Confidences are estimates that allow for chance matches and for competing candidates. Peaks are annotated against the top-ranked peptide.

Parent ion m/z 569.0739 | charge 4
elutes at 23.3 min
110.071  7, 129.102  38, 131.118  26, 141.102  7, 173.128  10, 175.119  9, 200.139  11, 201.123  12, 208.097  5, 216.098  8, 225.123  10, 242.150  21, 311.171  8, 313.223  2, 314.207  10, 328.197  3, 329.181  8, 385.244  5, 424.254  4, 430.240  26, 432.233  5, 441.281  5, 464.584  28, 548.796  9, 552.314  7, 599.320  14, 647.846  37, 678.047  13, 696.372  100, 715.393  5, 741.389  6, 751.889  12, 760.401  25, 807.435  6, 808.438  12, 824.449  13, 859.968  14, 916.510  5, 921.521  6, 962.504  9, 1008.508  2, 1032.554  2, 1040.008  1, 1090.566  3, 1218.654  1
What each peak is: y1 +R at 175.12, y4 +ASP at 430.24, y7 +PVD at 741.39, y11²⁺ at 548.80, y12²⁺ +T at 599.32, y13²⁺ +P at 647.85, y13³⁺ at 432.23, y14²⁺ +P at 696.37, y14³⁺ at 464.58, y15²⁺ +Q at 760.40, y16²⁺ +K at 824.45, y17²⁺ +A at 859.97, y18²⁺ +L at 916.51, y20³⁺ +SL at 678.05, b2 +LQ at 242.15, b3 +S at 329.18, y15-NH3²⁺ at 751.89, b2-NH3 at 225.12, b3-H2O at 311.17, b4-H2O at 424.25, internal SL-CO at 173.13, internal AK at 200.14, internal SL at 201.12, internal QS at 216.10, internal LAK at 313.22, internal SLL at 314.21, internal AKQ at 328.20, internal SLLA at 385.24, internal LAKQ at 441.28
Best candidate: LQSLLAKQPPTAAGRPVDASPR
Probability correct: 0.99
Formula: C99H169N31O30 | Calculated monoisotopic mass: 2272.2652 Da | Precursor mass error: +0.6 ppm | Share of listed intensity explained: 76% | Bond coverage: 13 of 21 | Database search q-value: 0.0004 | Protein: Cytoplasmic dynein 1 light intermediate chain 1 (DYNC1LI1, Q9Y6G9) | Protein's organism: Homo sapiens | Order taken from the database: L1-Q2, A12-R15, P16-D18, A19-P21

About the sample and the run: The sample analysed here came from Homo sapiens. Proteins were subjected to digestion with trypsin. Fragmentation: HCD.